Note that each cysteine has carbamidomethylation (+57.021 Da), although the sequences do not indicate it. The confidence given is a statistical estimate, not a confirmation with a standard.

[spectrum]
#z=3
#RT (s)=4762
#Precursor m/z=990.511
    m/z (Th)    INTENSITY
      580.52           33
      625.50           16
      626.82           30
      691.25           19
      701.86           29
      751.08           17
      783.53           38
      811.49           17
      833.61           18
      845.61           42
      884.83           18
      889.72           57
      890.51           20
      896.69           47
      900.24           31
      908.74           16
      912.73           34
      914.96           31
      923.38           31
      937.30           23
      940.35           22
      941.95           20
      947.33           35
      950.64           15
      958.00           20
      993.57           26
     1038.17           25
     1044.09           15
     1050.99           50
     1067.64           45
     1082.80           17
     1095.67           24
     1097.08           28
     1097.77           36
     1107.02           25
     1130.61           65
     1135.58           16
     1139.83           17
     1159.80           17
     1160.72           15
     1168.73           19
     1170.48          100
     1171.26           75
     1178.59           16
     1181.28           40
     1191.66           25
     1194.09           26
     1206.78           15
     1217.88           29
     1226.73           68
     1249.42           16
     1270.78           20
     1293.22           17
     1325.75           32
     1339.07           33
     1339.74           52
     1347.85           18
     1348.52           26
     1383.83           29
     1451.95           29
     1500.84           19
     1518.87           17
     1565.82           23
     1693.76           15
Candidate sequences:
- Q[Deamidated]AAGSGHLLALGTPENPSWLSLHLQDQK | outside chance
Peak annotations: b16-H2O++ = 751.08, y13++ = 783.53, y15++ = 896.69, y25+++ = 900.24, y16++ = 947.33, y19++ = 1067.64, b23++ = 1170.48, b13+ = 1178.59, b24-H2O++ = 1217.88, b24++ = 1226.73, y22++ = 1249.42, b26++ = 1348.52, y12+ = 1451.95, b16-H2O+ = 1500.84, b16+ = 1518.87, y13+ = 1565.82

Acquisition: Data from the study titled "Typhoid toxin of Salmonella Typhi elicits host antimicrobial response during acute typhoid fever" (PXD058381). The origin of the sample is Homo sapiens. Experimental condition: material: blood plasma, immunodepleted of 14 abundant proteins. Digestion protease: trypsin. Instrument: LTQ Orbitrap Elite (fragmentation by CID). Expect fragment mass errors of up to 0.5 m/z.